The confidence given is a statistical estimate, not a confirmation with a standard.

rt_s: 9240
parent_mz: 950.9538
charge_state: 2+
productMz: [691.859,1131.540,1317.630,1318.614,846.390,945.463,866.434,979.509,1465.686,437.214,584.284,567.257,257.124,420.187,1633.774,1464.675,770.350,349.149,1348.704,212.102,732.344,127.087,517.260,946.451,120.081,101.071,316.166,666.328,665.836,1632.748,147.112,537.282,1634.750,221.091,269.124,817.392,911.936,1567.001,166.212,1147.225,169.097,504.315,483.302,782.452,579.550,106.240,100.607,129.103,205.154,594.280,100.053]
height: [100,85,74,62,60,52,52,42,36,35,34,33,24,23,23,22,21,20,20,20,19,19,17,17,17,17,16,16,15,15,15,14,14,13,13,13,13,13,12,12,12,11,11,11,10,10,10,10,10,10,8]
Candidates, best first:
1. GPNPAFWWVNGQGDEVK	confident
Mods: none
Precursor error: +1.4 ppm
Share of listed intensity explained: 52%
Bonds covered: 8 of 16
Taxon: Homo sapiens
Order not fixed by the main ion series: G1-N3, P4-A5, G11-V16
What each peak is: 101.071 Q immonium | 120.081 F immonium | 127.087 a2 | 129.103 y1-H2O | 147.112 y1 | 169.097 int PA | 212.102 int PN | 269.124 b3 | 316.166 int PAF | 349.149 b4-NH3 | 420.187 b5-NH3 | 437.214 b5 | 567.257 b6-NH3 | 584.284 b6 | 732.344 y7 | 770.350 b7 | 846.390 y8 | 945.463 y9 | 1131.540 y10 | 1317.630 y11 | 1464.675 y12 | 1465.686 y12 M+1

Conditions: The sample is from Homo sapiens. The proteins had been digested by trypsin. The peptide ions were fragmented by HCD.